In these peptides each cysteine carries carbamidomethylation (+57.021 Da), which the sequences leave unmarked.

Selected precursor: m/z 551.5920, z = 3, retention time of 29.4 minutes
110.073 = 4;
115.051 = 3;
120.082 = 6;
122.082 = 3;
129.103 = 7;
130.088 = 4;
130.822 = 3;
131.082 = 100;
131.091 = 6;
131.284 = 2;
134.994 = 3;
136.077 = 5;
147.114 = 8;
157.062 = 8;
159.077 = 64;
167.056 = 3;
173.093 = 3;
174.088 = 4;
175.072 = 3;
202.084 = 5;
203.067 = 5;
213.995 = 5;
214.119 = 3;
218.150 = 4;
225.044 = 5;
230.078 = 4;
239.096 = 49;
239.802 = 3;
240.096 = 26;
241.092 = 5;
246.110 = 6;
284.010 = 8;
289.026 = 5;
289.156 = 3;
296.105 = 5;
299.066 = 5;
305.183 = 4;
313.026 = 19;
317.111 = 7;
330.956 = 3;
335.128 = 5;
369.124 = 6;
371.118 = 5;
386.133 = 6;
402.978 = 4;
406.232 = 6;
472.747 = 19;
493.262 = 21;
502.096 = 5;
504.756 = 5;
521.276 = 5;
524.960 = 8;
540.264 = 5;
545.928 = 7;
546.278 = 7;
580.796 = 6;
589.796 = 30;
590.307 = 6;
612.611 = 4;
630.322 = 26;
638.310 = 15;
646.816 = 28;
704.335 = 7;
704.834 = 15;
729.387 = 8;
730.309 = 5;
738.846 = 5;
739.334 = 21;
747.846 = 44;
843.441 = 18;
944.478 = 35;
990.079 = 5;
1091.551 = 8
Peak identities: y1 +K 147.114, y2 +A 218.150, y3 +S 305.183, y4 +T 406.232, y5 +S 493.262, y6 +H 630.322, y7 +V 729.387, y8 +N 843.441, y9 +T 944.478, y9^2 472.747, y10 +F 1091.551, y10^2 546.278, y11^2 +S 589.796, y12^2 +N 646.816, y13^2 +D 704.335, y14^2 +S 747.846, b2 +SA 159.077, b3 +S 246.110, y1-18 129.103, y1-17 130.088, y11-18^2 580.796, y12-17^2 638.310, y14-18^2 738.846, y14-17^2 739.334, a2 131.082, internal NS-28 174.088, internal SD-28 175.072, internal NS 202.084, internal SD 203.067, internal NV 214.119, internal DN 230.078, internal SDN 317.111, H immonium 110.073, F immonium 120.082
Candidate sequences:
#1 SASDNSFTNVHSTSAK	firm, 99%
Modified residues: none
Theoretical neutral mass: 1651.7438 Da
Mass error: +6.3 ppm
Explained intensity: 66%
From protein: Trinucleotide repeat-containing gene 6B protein (TNRC6B, Q9UPQ9)
Location: 1546-1561
Protein's organism: Homo sapiens
Precursor neutral mass: 1651.754 Da
Stretches of unproven order: S1-A2

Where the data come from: Taxonomy: Homo sapiens. Acquired with HCD fragmentation.